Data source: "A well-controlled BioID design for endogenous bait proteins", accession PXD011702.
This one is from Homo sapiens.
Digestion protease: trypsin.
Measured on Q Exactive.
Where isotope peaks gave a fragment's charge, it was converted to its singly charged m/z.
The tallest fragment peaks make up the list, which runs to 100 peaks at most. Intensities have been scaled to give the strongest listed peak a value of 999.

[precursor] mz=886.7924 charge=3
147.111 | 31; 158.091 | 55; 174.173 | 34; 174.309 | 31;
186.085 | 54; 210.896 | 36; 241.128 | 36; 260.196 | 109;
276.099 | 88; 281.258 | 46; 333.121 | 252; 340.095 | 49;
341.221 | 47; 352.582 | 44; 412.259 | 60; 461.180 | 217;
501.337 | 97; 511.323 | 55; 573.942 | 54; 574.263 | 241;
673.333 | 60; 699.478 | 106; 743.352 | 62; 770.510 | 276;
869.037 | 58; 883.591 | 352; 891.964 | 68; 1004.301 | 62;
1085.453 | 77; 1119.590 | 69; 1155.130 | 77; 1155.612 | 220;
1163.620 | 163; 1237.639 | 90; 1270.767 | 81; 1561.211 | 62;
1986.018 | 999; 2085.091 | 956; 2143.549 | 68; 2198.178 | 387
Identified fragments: y1 +K at 147.11, y2 +L at 260.20, y5 +AAV at 501.34, y7 +VV at 699.48, y8 +A at 770.51, y9 +L at 883.59, y19 at 1986.02, y20 +V at 2085.09, y21 +I at 2198.18, y22++ +Q at 1163.62, b2 +NA at 186.09, b3 +M[Oxidation] at 333.12, b4 +Q at 461.18, b5 +I at 574.26, b6 +V at 673.33, a2 at 158.09, internal M[Oxidation]Q at 276.10
Peptide: NAM[Oxidation]QIVGFMDHEAESVLAVVAAVLK, 90%
PTMs: oxidation on M3 | Chemical formula: C117H192N30O36S2 | Theoretical neutral mass: 2657.3557 Da | Precursor error: -0.1 ppm | Share of listed intensity explained: 75% | Backbone bonds with an ion: 11 of 24 | Source protein: Unconventional myosin-Ib (MYO1B, O43795) | Residues: 256-280 | Organism: Homo sapiens | Precursor neutral mass: 2657.355 Da | Order not fixed by the main ion series: N1-A2, G7-V16, A21-V23